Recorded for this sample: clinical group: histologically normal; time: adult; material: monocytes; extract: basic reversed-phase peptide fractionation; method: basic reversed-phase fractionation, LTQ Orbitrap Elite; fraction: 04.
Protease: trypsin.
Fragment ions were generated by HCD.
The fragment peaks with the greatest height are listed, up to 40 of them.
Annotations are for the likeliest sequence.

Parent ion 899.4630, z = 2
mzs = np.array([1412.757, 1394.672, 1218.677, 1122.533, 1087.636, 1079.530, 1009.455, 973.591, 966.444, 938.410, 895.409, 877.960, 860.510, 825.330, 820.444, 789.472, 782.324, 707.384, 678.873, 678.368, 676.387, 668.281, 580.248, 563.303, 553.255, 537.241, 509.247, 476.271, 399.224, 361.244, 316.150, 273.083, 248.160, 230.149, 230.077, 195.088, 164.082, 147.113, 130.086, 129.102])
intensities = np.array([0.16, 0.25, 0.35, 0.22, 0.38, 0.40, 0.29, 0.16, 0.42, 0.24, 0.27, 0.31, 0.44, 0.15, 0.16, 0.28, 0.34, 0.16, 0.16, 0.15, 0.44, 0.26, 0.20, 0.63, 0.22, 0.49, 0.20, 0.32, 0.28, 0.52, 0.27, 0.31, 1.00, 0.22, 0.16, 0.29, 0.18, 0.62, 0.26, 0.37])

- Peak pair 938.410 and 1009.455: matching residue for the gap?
  Taking the difference yields 71.045, in agreement with alanine (A), residue mass 71.037.

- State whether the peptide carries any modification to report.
  Yes. Present: carbamylation on the N-terminus and deamidation on N1.

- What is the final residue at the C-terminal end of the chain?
  K (lysine).

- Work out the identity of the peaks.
  147.113: y(1)
248.160: y(2)
361.244: y(3)
476.271: y(4)
563.303: y(5)
676.387: y(6)
789.472: y(7)
860.510: y(8)
973.591: y(9)
1087.636: y(10)
1218.677: y(11)
678.368: y(12)++
1412.757: y(13)
820.444: y(16)++
273.083: b(3)
580.248: b(6)
825.330: b(8)
938.410: b(9)
1009.455: b(10)
1122.533: b(11)
129.102: y(1)-H2O
130.086: y(1)-NH3
230.149: y(2)-H2O
553.255: b(11)-NH3++
195.088: int. GH
316.150: int. LSD
678.873: y(12)++ M+1

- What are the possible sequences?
  (+43.01)-N(+0.98)GGLGHMNIALLSDLTK, probability 99%